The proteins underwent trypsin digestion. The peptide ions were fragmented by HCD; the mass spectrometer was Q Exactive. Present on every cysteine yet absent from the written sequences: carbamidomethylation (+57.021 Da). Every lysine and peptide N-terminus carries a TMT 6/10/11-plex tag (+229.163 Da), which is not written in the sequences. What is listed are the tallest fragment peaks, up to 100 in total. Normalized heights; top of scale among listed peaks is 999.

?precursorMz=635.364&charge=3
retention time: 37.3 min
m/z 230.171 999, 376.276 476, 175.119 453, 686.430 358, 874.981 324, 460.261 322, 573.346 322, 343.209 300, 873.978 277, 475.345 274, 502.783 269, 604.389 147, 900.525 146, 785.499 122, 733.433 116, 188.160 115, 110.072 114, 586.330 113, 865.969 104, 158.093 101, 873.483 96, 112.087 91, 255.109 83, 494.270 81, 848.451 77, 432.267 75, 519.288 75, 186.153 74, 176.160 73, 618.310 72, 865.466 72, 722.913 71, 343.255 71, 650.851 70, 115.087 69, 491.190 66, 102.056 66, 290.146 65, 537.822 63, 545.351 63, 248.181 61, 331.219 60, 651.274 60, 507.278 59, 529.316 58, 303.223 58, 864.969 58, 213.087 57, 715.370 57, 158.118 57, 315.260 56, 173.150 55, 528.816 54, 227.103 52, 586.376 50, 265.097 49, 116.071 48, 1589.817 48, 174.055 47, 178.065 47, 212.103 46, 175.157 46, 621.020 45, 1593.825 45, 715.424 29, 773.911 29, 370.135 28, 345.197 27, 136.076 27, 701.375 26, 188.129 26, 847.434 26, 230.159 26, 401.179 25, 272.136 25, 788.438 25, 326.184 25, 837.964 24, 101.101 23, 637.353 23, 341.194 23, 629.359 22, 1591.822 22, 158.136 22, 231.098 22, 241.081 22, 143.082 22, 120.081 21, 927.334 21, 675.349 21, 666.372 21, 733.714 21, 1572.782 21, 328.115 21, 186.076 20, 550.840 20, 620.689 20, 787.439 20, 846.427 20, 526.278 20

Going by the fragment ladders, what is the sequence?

Precursor at m/z 635.364 and 3+, hence neutral mass 1903.070 Da.

We read the y series from the C-terminus, starting from water plus a proton (19.018):
y1 376.276: +357.258 = K(+229.16)
y2 475.345: +99.069 = V
y3 604.389: +129.044 = E
y4 733.433: +129.044 = E
y5 848.451: +115.018 = D
From the final y ion to the whole peptide (MH+): 1055.63 = a stretch that the mass alone does not identify

b fragments, read from the N-terminus, starting with one proton (1.007):
b1 331.219: +330.212 = T with the terminal +229.16
b2 460.261: +129.042 = E
b3 573.346: +113.085 = L/I
b4 686.430: +113.084 = L/I
b5 785.499: +99.069 = V
b6 900.525: +115.026 = D

From b 900.525, y 848.451 and the neutral mass: 156.11 = R

Peptide matched to the spectrum: TELLVDRDEEVK, computed mass 1903.067 Da. Caveat: nothing in these steps tells L from I.

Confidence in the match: very strong
Fragment assignments: Imm-E = 102.056 | Imm-R-NH3 = 112.087 | cleaved tag = 230.171 | a1 = 303.223 | b1 = 331.219 | y1 = 376.276 | int. RDE = 401.179 | a2 = 432.267 | b2 = 460.261 | y2 = 475.345 | y6-NH3++ = 494.270 | y6++ = 502.783 | b7++ = 528.816 | b7++ 13C = 529.316 | a3 = 545.351 | b3 = 573.346 | b8++ = 586.330 | y3-H2O = 586.376 | y3 = 604.389 | parent-H2O+++ = 629.359 | b9++ = 650.851 | y9++ = 666.372 | b4 = 686.430 | b10++ = 715.370 | y4-H2O = 715.424 | y10++ = 722.913 | y4 = 733.433 | b5 = 785.499 | y11++ = 787.439 | y5 = 848.451 | b6 = 900.525